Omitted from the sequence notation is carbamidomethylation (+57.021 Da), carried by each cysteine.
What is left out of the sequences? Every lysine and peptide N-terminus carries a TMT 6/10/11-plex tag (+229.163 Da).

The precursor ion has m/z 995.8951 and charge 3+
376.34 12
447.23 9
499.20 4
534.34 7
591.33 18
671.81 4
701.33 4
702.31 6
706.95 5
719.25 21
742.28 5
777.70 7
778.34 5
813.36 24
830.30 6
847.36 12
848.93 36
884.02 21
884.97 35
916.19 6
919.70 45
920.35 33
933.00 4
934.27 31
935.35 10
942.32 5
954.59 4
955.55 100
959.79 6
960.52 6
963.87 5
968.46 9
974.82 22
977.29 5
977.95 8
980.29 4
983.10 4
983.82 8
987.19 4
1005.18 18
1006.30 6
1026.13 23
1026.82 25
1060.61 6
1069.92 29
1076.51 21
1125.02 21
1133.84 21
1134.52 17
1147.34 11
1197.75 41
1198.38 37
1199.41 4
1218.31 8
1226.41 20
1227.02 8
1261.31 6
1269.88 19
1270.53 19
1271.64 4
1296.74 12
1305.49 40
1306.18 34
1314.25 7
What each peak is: 376.34 y1, 447.23 y2, 534.34 y3, 591.33 y4, 719.25 y5, 847.36 y6, 934.27 y7, 1005.18 y8, 1076.51 y9, 1147.34 y10, 702.31 b2, 1270.53 b7, 742.28 b10++, 813.36 b12++, 848.93 b13++, 884.97 b14++, 919.70 b15++, 955.55 b16++, 1026.82 b18++, 1069.92 b19++, 1197.75 b21++, 1226.41 b22++, 1269.88 b23++, 1305.49 b24++, 701.33 y5-H2O, 830.30 y6-NH3, 1125.02 b20-H2O++, 1296.74 b24-H2O++, 935.35 y7 iso1, 1006.30 y8 iso1, 1271.64 b7 iso1
Peptide: DKLAQQQAAAAAAAAAAASQQGSAK
How sure: 0.99
Molecular formula: C118[13C]12H220N35[15N]3O41 | Calculated mass: 2984.6612 Da | Matched intensity: 66% | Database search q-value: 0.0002 | Source protein: F-box-like/WD repeat-containing protein TBL1XR1 (TBL1XR1, Q9BZK7) | Taxon: Homo sapiens

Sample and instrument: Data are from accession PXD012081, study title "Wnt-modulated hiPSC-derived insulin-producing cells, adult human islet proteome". Biological source: Homo sapiens. Experimental condition: run type: fraction series; material: hiPSC-derived pancreatic endocrine cells and adult pancreatic islets (mixed in TMT pool); extract: basic pH reversed-phase peptide fraction. Digestion enzyme: trypsin. Fragmentation was carried out by CID, with Orbitrap Fusion as the instrument. Fragments were measured at unit resolution, so match them within 0.5 m/z.